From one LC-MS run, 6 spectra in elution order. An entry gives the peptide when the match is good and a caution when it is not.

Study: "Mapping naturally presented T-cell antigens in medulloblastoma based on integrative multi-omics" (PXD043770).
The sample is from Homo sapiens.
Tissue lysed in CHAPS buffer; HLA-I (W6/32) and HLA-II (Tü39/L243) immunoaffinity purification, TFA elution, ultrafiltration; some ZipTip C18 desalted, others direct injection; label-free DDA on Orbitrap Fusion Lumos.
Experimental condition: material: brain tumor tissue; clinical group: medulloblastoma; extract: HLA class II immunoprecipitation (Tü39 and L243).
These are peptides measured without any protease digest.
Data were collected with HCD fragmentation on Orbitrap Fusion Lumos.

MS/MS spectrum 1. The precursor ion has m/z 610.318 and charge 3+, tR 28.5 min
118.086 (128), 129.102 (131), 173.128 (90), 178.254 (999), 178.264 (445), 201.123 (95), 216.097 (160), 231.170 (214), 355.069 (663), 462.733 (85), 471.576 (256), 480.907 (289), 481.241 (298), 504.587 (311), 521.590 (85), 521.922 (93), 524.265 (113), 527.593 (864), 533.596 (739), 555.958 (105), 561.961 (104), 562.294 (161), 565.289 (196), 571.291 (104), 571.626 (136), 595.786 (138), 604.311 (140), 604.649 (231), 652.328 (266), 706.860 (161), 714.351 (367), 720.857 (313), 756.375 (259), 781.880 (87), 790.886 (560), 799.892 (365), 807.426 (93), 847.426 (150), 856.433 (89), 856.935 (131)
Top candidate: no confident match

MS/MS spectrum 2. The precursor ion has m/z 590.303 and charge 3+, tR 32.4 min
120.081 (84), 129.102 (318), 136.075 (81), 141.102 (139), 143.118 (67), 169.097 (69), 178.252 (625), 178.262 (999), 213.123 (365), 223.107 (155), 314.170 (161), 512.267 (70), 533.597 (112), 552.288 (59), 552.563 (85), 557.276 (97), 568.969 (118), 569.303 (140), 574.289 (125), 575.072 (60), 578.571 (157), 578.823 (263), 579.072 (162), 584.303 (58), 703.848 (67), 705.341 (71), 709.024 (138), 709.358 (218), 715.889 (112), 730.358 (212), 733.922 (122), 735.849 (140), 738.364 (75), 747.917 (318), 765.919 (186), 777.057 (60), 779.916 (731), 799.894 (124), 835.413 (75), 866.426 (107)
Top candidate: VAKEYETVM[Oxidation]KGLDRN
How sure: probable, 85%
Alternatives: anything else - unlikely, 15%
What each peak is: 735.849 y(12)^2, 569.303 precursor-64^3 isotope, 141.102 b(3)-18^2, 574.289 y(5), 799.894 y(13)^2, 568.969 precursor-64^3, 533.597 y(13)^3, 557.276 y(5)-17, 136.075 immonium Y, 835.413 y(14)^2, 143.118 a(2), 703.848 y(12)-64^2, 584.303 precursor-18^3

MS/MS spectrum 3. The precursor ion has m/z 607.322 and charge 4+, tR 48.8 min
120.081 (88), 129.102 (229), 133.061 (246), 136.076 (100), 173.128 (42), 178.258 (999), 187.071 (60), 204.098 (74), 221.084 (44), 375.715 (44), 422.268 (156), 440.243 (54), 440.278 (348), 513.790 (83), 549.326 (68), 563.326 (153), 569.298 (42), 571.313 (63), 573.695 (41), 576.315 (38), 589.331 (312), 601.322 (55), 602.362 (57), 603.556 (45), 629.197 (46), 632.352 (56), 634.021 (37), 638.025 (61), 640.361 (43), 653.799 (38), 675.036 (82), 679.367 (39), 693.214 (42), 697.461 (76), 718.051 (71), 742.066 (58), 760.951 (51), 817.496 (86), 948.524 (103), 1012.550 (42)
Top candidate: KKAVIQHFQEKVESLEQEAAN
How sure: probable, 90%
What each peak is: 589.331 b(15)^3, 133.061 y(1), 129.102 b(2)^2, 120.081 immonium F, 675.036 b(17)^3, 204.098 y(2), 718.051 b(18)^3, 187.071 y(2)-17, 632.352 b(16)^3

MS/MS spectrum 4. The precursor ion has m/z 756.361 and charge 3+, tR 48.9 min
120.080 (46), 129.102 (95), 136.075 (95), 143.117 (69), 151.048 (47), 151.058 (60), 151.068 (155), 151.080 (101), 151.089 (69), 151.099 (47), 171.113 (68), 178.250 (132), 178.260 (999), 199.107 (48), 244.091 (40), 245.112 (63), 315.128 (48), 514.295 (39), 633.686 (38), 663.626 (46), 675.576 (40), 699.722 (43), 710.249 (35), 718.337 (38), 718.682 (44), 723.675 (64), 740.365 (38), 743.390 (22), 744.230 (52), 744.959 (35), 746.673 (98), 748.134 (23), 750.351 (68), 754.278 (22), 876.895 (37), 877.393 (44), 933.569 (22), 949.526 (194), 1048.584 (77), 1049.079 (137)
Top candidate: unassigned

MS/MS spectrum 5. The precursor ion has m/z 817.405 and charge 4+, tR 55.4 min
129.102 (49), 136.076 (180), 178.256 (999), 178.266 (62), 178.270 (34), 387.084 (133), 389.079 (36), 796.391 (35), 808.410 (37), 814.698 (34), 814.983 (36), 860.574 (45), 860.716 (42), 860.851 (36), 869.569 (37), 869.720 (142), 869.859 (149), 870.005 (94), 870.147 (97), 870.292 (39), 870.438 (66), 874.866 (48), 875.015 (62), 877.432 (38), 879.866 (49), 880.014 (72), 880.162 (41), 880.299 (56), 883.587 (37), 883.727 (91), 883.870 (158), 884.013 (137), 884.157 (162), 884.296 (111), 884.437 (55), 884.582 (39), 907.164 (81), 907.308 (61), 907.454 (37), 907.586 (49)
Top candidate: unidentified

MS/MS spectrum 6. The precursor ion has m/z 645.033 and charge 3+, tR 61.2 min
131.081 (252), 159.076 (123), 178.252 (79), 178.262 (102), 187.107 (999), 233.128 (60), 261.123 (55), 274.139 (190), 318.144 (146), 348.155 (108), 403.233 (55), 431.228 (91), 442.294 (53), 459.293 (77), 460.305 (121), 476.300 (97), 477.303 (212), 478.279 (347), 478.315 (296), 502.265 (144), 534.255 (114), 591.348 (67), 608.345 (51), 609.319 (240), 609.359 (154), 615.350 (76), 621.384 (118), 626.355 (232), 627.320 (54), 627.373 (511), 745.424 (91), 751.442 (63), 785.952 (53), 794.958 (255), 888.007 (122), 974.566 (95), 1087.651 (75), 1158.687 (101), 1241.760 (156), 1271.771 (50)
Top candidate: none found